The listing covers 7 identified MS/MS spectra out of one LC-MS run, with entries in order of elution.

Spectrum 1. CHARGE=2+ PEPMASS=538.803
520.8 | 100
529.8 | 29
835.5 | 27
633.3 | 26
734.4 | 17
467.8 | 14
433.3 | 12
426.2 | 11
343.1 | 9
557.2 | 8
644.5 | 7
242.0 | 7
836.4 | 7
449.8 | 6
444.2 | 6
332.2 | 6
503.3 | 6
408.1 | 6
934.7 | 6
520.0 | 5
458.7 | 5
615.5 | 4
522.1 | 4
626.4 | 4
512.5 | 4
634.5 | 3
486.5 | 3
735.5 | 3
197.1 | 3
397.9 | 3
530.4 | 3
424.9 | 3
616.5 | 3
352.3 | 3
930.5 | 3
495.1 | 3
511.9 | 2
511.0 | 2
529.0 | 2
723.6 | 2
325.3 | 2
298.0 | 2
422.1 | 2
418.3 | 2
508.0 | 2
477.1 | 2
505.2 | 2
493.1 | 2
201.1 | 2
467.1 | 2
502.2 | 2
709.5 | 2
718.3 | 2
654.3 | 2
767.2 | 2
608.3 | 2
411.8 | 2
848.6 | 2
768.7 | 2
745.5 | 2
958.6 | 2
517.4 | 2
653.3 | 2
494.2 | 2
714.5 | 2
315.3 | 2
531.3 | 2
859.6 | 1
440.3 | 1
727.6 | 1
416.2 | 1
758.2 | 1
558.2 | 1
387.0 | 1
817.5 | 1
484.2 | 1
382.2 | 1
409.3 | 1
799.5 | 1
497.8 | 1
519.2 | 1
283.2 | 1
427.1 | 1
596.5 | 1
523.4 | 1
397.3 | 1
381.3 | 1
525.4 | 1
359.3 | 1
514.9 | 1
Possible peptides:
1. AAVTTISTNAK - confident
Peak assignments: 332.2 (y3); 433.3 (y4); 520.8 (y5); 633.3 (y6); 734.4 (y7); 835.5 (y8); 467.8 (y9²⁺); 242.0 (b3); 343.1 (b4); 444.2 (b5); 557.2 (b6); 644.5 (b7); 930.5 (b10); 201.1 (y2-NH3); 615.5 (y6-H2O); 325.3 (b4-H2O); 426.2 (b5-H2O); 626.4 (b7-H2O); 529.8 (precursor-H2O²⁺); 427.1 (b5-H2O iso1); 558.2 (b6 iso1); 735.5 (y7 iso1); 836.4 (y8 iso1)

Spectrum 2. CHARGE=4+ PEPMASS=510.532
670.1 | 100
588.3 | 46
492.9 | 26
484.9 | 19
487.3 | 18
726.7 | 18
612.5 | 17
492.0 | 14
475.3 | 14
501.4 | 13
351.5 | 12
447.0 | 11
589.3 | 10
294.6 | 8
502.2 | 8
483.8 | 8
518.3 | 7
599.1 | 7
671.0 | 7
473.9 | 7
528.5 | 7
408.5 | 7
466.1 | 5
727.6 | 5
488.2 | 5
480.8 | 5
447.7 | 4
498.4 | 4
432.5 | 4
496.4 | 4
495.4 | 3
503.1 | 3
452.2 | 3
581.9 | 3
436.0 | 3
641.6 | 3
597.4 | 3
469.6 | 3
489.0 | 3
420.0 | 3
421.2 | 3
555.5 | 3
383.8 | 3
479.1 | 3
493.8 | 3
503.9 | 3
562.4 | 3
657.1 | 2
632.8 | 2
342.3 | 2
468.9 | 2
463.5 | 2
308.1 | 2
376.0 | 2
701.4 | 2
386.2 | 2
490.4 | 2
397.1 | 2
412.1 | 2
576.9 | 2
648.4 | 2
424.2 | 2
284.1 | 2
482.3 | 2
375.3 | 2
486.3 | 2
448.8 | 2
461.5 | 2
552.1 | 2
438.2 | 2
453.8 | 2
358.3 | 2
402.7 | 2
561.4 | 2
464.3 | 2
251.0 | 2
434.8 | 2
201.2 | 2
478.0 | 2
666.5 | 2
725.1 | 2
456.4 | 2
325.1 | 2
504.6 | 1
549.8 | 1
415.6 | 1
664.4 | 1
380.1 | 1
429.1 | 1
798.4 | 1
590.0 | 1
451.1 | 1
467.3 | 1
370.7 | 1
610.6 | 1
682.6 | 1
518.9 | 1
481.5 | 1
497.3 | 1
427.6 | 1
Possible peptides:
1. VKEEAGLKVTPADITENPK - confident
Peak assignments: 487.3 (y4); 588.3 (y5); 294.6 (y5²⁺); 701.4 (y6); 351.5 (y6²⁺); 492.9 (y9²⁺); 612.5 (b12²⁺); 670.1 (b13²⁺); 726.7 (b14²⁺); 484.9 (b14³⁺); 488.2 (y4 iso1); 589.3 (y5 iso1)

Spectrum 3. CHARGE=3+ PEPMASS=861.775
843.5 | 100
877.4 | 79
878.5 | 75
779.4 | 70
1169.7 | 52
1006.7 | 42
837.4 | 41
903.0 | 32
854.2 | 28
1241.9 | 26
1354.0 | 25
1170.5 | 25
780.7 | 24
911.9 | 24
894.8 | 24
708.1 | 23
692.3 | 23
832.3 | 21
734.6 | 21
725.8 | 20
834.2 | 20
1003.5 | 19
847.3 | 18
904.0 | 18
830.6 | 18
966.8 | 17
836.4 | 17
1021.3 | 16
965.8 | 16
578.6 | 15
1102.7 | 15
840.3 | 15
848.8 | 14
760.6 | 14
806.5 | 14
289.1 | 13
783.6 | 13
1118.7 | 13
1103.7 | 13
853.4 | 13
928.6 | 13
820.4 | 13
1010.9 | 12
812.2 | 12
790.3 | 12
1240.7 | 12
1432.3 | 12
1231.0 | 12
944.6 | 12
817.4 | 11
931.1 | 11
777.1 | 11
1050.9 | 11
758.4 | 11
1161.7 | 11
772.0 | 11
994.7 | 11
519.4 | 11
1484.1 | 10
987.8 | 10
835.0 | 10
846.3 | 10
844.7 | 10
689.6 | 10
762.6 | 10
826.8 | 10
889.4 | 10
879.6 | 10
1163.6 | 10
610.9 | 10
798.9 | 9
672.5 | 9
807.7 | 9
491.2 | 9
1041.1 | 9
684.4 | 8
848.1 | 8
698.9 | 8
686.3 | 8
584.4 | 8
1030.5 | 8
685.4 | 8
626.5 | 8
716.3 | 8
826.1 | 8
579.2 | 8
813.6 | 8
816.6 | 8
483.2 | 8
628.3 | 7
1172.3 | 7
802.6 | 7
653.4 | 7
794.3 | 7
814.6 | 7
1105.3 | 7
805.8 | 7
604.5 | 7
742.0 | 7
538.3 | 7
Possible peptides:
1. VYAGGAKDDPQKLAYQVSLSDTTR - confident
Peak assignments: 579.2 (y5); 692.3 (y6); 779.4 (y7); 1006.7 (y9); 1169.7 (y10); 1240.7 (y11); 805.8 (y14²⁺); 854.2 (y15²⁺); 519.4 (b6); 877.4 (b9); 672.5 (b13²⁺); 708.1 (b14²⁺); 853.4 (b16²⁺); 903.0 (b17²⁺)

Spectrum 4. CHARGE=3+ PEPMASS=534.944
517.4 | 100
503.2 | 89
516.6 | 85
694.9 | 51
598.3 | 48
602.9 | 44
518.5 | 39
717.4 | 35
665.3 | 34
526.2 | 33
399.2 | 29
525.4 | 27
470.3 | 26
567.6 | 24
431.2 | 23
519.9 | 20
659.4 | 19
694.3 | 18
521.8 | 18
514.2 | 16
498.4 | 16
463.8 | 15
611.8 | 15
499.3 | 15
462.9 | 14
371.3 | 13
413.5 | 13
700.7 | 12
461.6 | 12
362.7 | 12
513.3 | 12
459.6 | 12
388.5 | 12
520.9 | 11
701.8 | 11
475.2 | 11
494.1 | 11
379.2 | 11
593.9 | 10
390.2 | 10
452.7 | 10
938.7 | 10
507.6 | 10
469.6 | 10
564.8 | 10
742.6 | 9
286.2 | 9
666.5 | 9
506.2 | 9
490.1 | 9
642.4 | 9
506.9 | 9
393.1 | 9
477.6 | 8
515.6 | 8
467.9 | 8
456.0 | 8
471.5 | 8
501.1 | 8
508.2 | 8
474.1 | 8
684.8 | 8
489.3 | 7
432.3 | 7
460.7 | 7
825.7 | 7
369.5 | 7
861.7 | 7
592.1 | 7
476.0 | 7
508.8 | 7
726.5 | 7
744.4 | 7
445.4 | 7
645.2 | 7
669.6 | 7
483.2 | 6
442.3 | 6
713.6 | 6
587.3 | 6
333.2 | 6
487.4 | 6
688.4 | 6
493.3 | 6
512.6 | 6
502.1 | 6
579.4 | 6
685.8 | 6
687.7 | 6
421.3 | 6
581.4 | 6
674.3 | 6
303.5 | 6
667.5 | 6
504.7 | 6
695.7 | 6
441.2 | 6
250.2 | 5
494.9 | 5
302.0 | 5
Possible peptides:
1. GLDIAQSGPVEGFNAK - fairly confident
Peak assignments: 665.3 (y6); 431.2 (y8²⁺); 503.2 (y10²⁺); 567.6 (y11²⁺); 602.9 (y12²⁺); 659.4 (y13²⁺); 286.2 (b3); 399.2 (b4); 470.3 (b5); 598.3 (b6); 471.5 (b5 iso1); 666.5 (y6 iso1)

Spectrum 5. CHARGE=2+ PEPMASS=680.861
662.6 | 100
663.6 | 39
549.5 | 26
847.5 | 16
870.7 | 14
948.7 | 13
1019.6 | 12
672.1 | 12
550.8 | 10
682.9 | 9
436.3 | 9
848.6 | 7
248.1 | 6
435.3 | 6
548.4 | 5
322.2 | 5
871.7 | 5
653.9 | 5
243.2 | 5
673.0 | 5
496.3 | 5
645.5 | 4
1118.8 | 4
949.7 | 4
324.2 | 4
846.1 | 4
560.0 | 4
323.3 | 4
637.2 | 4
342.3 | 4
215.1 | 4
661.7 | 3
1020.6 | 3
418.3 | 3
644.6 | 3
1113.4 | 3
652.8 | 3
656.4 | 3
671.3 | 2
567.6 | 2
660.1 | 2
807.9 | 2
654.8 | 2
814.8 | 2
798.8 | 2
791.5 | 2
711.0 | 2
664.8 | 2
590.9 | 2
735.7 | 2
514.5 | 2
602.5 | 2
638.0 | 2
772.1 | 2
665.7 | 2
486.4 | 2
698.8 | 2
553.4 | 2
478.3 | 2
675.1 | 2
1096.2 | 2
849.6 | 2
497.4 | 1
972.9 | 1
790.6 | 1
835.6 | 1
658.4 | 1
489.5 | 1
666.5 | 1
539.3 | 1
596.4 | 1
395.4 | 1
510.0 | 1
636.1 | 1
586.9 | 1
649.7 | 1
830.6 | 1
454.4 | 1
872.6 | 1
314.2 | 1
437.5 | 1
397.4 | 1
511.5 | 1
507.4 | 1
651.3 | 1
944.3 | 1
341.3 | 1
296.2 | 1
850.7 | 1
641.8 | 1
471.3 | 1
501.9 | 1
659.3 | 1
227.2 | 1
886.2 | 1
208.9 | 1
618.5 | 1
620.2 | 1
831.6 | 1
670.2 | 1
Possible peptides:
1. ELVATGDWAGITK - confident
Peak assignments: 248.1 (y2); 418.3 (y4); 847.5 (y8); 948.7 (y9); 1019.6 (y10); 1118.8 (y11); 560.0 (y11²⁺); 243.2 (b2); 342.3 (b3); 550.8 (y11-H2O²⁺); 324.2 (b3-H2O); 496.3 (b5-H2O); 215.1 (a2); 672.1 (precursor-H2O²⁺); 497.4 (b5-H2O iso1); 848.6 (y8 iso1); 949.7 (y9 iso1); 1020.6 (y10 iso1)

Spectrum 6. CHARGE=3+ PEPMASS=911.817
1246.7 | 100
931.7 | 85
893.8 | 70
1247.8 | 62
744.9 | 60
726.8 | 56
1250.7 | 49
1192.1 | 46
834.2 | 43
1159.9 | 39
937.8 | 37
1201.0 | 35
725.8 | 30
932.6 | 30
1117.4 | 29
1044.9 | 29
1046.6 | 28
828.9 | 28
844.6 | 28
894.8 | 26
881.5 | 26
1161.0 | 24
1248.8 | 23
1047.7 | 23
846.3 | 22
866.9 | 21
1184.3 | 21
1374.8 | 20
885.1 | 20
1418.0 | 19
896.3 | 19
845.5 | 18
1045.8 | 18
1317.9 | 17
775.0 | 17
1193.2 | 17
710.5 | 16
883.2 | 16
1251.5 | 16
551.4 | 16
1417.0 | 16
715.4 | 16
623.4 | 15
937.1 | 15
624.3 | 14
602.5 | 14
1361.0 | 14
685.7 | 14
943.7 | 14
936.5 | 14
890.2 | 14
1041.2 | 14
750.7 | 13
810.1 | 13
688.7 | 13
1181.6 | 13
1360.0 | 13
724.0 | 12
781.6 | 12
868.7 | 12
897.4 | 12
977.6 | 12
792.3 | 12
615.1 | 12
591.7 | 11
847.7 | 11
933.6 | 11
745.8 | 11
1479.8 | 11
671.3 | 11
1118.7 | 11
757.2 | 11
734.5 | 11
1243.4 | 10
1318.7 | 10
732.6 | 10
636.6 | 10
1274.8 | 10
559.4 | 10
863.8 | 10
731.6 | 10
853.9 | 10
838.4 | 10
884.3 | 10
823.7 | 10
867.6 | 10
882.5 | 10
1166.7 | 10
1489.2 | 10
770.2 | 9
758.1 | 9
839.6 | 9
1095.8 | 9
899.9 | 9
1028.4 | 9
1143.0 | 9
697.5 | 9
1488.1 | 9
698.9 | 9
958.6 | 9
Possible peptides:
1. AYVDNGNKLAAEAGLSDLSLEEVVKK - confident
Peak assignments: 602.5 (y5); 731.6 (y6); 844.6 (y7); 931.7 (y8); 1159.9 (y10); 1360.0 (y12); 1201.0 (y23²⁺); 834.2 (y24³⁺); 1046.6 (b10); 559.4 (b11²⁺); 1374.8 (b14); 744.9 (y14²⁺ or b15²⁺); 1246.7 (b12 or y11); 932.6 (y8 iso1); 1047.7 (b10 iso1); 1161.0 (y10 iso1)

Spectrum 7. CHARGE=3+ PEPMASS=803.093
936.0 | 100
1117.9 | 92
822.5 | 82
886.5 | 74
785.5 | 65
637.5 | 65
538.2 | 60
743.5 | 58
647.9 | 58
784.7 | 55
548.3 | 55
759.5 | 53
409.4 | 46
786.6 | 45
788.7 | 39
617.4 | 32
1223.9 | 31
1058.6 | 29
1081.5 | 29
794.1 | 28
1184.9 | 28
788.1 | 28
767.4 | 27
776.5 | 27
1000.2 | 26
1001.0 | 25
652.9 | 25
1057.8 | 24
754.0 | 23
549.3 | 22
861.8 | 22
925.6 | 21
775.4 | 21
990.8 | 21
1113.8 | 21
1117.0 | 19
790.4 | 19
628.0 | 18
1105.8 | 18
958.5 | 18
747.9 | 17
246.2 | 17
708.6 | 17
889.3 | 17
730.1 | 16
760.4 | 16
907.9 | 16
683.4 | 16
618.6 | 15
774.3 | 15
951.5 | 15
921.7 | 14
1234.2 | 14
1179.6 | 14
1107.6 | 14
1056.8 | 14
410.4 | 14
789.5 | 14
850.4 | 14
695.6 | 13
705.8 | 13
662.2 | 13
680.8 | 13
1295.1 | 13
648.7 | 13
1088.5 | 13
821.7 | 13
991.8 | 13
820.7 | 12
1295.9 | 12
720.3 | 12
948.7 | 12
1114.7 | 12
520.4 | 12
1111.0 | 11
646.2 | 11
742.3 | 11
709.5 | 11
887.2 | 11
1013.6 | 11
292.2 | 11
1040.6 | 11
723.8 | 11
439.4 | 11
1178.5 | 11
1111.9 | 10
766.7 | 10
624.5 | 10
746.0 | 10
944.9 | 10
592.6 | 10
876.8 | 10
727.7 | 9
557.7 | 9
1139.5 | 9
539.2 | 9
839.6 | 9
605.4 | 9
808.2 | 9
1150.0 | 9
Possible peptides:
1. LGVGLQGLSVGEIAYQNAVEYAR - confident
Peak assignments: 246.2 (y2); 409.4 (y3); 538.2 (y4); 637.5 (y5); 708.6 (y6); 822.5 (y7); 1113.8 (y9); 1184.9 (y10); 1223.9 (b13); 647.9 (b14²⁺); 886.5 (b18²⁺); 936.0 (b19²⁺); 1000.2 (b20²⁺); 520.4 (y4-H2O); 784.7 (b16-H2O²⁺); 410.4 (y3 iso1); 539.2 (y4 iso1); 1114.7 (y9 iso1)

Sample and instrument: Cleavage enzyme: trypsin. Run on LTQ Orbitrap Elite. The fragment scans are low resolution (about ±0.5 m/z).